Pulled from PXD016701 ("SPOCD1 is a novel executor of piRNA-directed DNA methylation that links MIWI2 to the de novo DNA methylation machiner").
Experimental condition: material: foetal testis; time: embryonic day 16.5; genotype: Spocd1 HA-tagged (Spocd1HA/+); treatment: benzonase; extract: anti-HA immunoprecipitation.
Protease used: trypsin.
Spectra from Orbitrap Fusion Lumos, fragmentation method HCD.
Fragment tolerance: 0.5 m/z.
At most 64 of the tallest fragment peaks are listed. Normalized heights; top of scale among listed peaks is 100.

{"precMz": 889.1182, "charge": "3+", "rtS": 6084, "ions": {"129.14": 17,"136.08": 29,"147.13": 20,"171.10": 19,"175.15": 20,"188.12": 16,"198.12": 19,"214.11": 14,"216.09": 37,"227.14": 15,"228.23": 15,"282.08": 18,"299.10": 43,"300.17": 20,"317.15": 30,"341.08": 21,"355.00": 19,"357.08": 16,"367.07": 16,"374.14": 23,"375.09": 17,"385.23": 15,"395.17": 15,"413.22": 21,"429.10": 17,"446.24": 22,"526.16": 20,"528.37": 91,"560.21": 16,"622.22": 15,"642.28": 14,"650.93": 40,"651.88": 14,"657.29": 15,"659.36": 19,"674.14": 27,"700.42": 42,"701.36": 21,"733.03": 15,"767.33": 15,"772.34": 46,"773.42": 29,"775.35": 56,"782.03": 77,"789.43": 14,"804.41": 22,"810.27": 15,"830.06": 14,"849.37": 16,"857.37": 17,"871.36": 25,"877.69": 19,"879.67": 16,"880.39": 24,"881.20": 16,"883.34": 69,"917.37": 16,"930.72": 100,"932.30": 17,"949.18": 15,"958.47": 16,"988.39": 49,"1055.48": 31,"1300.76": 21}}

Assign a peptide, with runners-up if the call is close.
1) QSTLNFDSPLYVGGMPGKNNVASLR 0.99

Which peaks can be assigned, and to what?
136.08,Imm-Y
175.15,y1
188.12,a2 or y3 2+
198.12,b2-H2O
216.09,b2
299.10,b3-H2O
317.15,b3
413.22,b4-NH3
446.24,y4
526.16,b5-H2O
622.22,y12 2+
650.93,y13 2+
659.36,y6
700.42,y14 2+
773.42,y7
782.03,y15 2+
789.43,b7-NH3
930.72,y18 2+
958.47,y9
988.39,y19 2+
1055.48,y10
1300.76,y13

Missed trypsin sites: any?
The number of missed sites is 1: after K18.

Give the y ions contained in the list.
y1, y4, y6, y7, y9, y10, y12, y13, y14, y15, y18 and y19.

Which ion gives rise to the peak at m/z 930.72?
For m/z 930.72, the assignment is y18 2+: the last 18 residues (SPLYVGGMPGKNNVASLR), charge 2+.

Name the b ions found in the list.
b2 and b3.